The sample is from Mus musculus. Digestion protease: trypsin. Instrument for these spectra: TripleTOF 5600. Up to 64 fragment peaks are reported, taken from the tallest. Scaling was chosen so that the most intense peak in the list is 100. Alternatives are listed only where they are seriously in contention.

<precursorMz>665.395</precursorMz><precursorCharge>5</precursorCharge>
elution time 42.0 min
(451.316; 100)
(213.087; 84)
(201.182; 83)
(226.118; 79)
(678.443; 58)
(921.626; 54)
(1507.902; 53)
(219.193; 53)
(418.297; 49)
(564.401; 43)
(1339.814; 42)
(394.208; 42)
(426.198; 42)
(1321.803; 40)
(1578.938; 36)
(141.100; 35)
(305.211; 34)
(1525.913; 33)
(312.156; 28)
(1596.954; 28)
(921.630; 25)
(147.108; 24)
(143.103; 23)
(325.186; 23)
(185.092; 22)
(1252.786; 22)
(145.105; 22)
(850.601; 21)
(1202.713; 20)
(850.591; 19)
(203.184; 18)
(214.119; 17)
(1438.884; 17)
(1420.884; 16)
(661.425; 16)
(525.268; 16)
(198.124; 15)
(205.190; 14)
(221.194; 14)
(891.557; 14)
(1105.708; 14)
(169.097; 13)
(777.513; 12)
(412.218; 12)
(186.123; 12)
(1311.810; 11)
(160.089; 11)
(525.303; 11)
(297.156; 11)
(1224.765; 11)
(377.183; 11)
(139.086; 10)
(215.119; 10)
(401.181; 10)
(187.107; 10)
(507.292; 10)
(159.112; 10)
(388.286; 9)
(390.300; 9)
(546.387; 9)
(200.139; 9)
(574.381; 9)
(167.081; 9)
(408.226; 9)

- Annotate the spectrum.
  451.32: y1 +K[+304.2054] | 564.40: y2 +L | 678.44: y3 +N | 777.51: y4 +V | 891.56: y5 +N | 1202.71: y8 +PDV | 418.30: b1 +[+304.2054]-I | 850.60: b2 +K[+304.2054] | 921.63: b3 +A | 1105.71: b5 +PS | 1252.79: b6 +F | 1339.81: b7 +S | 1438.88: b8 +V | 1525.91: b9 +S | 1596.95: b10 +A | 546.39: y2-H2O | 661.43: y3-NH3 | 1321.80: b7-H2O | 1420.88: b8-H2O | 1507.90: b9-H2O | 1578.94: b10-H2O | 390.30: a1 | 159.11: internal-SV-CO | 167.08: internal-PS-H2O | 169.10: internal-AP | 185.09: internal-PS | 186.12: internal-VN-CO | 187.11: internal-SV | 198.12: internal-PQ-CO | 213.09: internal-PD | 214.12: internal-VN | 226.12: internal-PQ | 297.16: internal-APQ | 312.16: internal-PDV | 325.19: internal-PQV | 412.22: internal-PQVS | 426.20: internal-PDVN | 525.27: internal-PDVNV | 525.30: internal-PQVSI | 305.21: tag ion

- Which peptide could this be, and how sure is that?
  [+304.2054]-IK[+304.2054]APSFSVSAPQVSIPDVNVNLK[+304.2054] 99%

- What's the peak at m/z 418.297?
  m/z 418.297 is due to b1, that is, the first residue (I), charge 1+.

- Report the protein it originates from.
  AHNAK nucleoprotein (Ahnak, E9Q616), residues 4962 to 4984.

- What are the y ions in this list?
  y1, y2, y3, y4, y5 and y8.